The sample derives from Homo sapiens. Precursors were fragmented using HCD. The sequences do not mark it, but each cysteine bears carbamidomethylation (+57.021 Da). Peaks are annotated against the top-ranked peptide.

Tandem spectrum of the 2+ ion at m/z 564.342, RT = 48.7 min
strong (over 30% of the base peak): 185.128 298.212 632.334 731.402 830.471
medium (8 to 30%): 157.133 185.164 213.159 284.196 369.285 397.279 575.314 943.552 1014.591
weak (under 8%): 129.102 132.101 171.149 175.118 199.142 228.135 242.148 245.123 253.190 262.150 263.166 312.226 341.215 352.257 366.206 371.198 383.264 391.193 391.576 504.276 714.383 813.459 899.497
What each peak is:
157.133 a2
171.149 internal VV-CO
175.118 y1
185.128 b2
185.164 internal LV-CO
199.142 internal VV
213.159 internal LV
228.135 internal VGA
242.148 internal GAL
245.123 y2-NH3
262.150 y2
284.196 internal ALV
298.212 b3
312.226 internal LVV
341.215 internal VGAL
366.206 y7²⁺
369.285 a4
383.264 internal ALVV
391.193 y3
397.279 b4
504.276 y4
575.314 y5
632.334 y6
731.402 y7
830.471 y8
943.552 y9
1014.591 y10
Candidate: IALVVGALESR, probability 99%
Formula: C50H90N14O15
Monoisotopic mass: 1126.6710 Da
Bond coverage: 10 of 10
Source protein: Leukotriene A-4 hydrolase (LTA4H, P09960)
Position in protein: 203-213
Protein's organism: Homo sapiens
Observed mass: 1126.669 Da